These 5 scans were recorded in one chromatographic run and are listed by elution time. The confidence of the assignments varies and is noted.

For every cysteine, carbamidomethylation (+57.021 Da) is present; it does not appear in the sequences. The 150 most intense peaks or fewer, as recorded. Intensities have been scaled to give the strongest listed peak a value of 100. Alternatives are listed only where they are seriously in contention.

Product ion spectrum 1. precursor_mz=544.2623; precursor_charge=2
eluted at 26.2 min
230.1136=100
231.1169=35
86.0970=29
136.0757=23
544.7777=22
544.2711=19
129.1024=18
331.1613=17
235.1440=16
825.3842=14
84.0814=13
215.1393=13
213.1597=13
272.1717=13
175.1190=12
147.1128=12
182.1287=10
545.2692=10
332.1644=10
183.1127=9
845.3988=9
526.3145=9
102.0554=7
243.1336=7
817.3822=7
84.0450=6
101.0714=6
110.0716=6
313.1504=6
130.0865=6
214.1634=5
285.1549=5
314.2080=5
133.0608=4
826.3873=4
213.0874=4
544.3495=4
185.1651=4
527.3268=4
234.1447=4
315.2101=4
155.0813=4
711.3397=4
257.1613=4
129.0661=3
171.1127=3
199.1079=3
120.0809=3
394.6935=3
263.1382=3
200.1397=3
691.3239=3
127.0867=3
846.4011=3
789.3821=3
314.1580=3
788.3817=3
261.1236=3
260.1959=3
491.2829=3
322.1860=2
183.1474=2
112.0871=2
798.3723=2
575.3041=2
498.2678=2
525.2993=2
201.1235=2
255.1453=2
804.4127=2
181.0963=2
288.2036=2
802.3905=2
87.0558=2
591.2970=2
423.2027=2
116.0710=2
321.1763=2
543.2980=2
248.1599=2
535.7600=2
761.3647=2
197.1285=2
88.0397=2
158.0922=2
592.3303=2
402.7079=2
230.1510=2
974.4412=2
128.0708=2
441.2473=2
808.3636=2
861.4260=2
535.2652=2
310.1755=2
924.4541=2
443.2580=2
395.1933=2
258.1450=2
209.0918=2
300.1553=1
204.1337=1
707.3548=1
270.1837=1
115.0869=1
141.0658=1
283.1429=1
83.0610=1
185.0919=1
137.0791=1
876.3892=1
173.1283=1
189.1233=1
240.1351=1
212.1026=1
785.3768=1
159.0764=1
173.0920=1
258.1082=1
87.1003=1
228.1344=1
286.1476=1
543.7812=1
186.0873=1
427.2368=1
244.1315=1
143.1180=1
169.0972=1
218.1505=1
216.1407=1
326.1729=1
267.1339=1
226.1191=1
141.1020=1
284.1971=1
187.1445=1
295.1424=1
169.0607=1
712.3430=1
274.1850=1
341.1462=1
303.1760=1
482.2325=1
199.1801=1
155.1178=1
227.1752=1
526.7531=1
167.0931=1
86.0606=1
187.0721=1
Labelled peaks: 84.0450 -> immonium E-H2O, 84.0814 -> immonium K-NH3, 86.0970 -> immonium L/I, 87.1003 -> immonium L/I iso1, 101.0714 -> immonium Q, 102.0554 -> immonium E, 129.1024 -> y1-H2O, 130.0865 -> y1-NH3, 147.1128 -> y1, 215.1393 -> a2, 216.1407 -> a2 iso1, 230.1510 -> y2-H2O, 243.1336 -> b2, 248.1599 -> y2, 300.1553 -> b3, 394.6935 -> y7^2+, 395.1933 -> y7^2+ iso1, 423.2027 -> y8^2+, 535.2652 -> p-H2O^2+, 691.3239 -> y6, 788.3817 -> y7, 789.3821 -> y7 iso1, 845.3988 -> y8, 846.4011 -> y8 iso1, 974.4412 -> y9
First choice: LEGPGEQETK (prob. 80%)

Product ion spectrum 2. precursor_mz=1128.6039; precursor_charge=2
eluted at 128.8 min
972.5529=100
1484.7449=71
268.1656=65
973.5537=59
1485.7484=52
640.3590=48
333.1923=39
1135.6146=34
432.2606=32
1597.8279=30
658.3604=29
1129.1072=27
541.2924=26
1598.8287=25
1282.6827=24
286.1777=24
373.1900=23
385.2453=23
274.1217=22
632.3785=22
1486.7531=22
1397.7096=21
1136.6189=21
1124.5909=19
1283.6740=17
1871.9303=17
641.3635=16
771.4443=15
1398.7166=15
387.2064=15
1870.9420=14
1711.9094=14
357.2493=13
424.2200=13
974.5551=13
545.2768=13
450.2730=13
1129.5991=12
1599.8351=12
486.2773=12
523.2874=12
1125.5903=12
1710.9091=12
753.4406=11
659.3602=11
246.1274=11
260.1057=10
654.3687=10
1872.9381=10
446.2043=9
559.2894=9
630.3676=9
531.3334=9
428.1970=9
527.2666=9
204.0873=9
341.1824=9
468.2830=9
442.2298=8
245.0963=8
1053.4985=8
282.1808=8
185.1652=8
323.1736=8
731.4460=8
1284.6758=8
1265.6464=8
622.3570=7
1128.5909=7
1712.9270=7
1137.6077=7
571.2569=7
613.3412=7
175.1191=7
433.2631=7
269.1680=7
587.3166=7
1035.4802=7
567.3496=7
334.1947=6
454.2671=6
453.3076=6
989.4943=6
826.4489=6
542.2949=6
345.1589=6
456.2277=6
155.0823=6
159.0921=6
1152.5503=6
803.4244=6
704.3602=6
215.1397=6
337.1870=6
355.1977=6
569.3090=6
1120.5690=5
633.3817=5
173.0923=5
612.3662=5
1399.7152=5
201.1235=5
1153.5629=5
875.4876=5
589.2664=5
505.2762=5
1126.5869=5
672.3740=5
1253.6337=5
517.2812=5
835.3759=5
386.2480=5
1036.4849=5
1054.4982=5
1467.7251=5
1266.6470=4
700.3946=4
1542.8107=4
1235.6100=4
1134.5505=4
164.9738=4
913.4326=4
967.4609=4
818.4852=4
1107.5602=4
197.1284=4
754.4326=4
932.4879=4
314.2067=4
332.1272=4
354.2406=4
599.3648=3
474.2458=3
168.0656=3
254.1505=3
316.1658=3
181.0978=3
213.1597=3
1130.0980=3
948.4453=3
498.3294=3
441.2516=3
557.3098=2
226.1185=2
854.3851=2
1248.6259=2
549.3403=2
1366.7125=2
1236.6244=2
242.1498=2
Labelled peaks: no ion series assigned
First choice: unknown

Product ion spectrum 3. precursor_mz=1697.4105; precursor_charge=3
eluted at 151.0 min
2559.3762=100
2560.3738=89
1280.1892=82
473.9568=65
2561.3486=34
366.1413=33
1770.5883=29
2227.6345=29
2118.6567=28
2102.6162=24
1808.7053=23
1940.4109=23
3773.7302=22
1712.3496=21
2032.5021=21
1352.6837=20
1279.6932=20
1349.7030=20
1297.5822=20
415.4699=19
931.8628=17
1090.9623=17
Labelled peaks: no ion series assigned
First choice: no peptide assigned

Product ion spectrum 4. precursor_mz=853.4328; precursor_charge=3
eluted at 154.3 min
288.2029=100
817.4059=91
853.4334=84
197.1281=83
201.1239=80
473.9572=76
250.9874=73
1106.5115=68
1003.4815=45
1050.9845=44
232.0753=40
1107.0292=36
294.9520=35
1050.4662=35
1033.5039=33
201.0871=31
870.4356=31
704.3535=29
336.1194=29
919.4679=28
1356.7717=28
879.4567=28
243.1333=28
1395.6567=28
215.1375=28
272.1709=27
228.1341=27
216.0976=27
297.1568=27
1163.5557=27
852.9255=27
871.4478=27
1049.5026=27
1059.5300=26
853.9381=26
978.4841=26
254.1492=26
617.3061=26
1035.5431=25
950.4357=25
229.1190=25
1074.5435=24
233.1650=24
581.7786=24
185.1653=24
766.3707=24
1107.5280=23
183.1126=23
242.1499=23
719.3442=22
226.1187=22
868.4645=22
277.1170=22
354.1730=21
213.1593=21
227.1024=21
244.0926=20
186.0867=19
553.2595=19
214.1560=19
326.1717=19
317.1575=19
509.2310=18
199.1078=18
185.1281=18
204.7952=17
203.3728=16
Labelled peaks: no ion series assigned
First choice: no peptide assigned

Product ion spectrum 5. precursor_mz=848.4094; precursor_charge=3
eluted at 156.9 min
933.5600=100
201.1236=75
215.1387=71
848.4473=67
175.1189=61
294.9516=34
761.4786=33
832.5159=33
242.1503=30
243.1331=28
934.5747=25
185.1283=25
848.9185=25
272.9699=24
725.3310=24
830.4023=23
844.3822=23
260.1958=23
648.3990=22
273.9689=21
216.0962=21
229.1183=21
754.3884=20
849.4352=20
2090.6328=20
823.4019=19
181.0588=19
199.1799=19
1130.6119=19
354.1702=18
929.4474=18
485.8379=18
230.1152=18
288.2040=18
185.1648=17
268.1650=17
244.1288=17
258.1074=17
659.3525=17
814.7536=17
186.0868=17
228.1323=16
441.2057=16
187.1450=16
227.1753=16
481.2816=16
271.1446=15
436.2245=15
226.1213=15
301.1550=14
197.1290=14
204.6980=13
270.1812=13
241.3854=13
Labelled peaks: no ion series assigned
First choice: no peptide assigned

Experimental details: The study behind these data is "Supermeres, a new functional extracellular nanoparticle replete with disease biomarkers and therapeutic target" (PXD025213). Sample source (organism): Homo sapiens. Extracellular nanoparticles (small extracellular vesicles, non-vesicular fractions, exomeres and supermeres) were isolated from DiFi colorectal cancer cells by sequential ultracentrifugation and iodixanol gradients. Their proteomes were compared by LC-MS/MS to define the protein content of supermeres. The peptides come from proteins digested with trypsin. Spectra were recorded on Q Exactive Plus using HCD fragmentation.